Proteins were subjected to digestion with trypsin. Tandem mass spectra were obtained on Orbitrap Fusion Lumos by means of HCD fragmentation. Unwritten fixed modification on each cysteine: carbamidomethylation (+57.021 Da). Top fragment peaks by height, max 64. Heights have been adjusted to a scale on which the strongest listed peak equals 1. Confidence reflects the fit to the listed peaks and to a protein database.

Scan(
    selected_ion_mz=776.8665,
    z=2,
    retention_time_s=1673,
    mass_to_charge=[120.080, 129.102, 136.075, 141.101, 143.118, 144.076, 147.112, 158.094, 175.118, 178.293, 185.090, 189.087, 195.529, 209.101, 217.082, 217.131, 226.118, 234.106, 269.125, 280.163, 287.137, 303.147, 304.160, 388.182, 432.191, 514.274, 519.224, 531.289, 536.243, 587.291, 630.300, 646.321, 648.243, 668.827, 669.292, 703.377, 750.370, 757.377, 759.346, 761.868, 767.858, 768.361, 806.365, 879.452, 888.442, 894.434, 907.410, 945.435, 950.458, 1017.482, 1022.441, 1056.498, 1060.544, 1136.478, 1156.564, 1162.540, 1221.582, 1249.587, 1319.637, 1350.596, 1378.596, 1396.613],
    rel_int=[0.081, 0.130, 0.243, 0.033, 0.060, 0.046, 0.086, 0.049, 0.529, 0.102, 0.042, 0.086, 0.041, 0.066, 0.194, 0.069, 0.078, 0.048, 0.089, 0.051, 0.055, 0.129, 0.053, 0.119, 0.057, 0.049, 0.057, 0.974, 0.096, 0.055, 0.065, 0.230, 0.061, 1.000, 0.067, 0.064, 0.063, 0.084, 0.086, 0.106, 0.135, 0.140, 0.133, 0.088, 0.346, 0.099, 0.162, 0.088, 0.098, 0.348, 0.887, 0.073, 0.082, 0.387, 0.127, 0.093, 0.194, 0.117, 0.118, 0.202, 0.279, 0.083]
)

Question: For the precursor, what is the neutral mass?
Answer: In daltons, 1551.718, from (m/z − 1.00728) × 2.

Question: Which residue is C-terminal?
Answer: Arginine [R].

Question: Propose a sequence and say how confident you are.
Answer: SEYRELEDGGLER [99%]

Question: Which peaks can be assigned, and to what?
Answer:
mz,ion
136.075,Y immonium
158.094,y1-17
175.118,y1
189.087,a2
217.082,b2
287.137,y2-17
304.160,y2
388.182,y7(2+)
519.224,b4-17
531.289,y5
536.243,b4
587.291,y10(2+)
646.321,y6
668.827,y11(2+)
767.858,precursor-18(2+)
768.361,precursor-17(2+)
888.442,y8
907.410,b7
1017.482,y9
1022.441,b8
1136.478,b10
1156.564,y10-17
1249.587,b11
1319.637,y11-17
1378.596,b12

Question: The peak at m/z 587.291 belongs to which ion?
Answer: The ion observed at m/z 587.291 is y10(2+). It represents the last 10 residues (RELEDGGLER), charge 2+.